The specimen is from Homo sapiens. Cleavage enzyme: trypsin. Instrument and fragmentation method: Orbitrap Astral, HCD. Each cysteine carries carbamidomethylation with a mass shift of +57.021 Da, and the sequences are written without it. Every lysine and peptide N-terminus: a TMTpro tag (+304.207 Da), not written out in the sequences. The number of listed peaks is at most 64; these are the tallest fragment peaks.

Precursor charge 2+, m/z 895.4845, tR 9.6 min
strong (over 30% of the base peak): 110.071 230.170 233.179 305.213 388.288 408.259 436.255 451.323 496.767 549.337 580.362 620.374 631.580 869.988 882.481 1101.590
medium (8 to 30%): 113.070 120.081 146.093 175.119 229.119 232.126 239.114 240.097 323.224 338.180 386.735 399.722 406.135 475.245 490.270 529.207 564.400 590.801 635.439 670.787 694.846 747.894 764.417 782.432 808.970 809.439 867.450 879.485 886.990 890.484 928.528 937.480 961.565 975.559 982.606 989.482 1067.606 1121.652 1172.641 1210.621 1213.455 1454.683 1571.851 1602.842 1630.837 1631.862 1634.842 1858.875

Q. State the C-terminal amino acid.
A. Lysine (K)

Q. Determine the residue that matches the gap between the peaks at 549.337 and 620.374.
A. Observed difference: 71.037. Matching residue: alanine (A). Residue mass: 71.037.

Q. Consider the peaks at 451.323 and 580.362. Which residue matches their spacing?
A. The gap equals 129.039 and corresponds to glutamate (E), which has a residue mass of 129.043.

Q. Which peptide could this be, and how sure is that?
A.
#1 MLAFDVNDEK (0.99)

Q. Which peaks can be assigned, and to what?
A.
b3 620.374
a1 408.259
b1 436.255
y2 580.362
b2 549.337
b5 882.481
tag ion 305.213
y1 451.323
b8 1210.621
prec-NH3 2+ 886.990
y5-H2O 890.484
immonium F 120.081
y4 809.439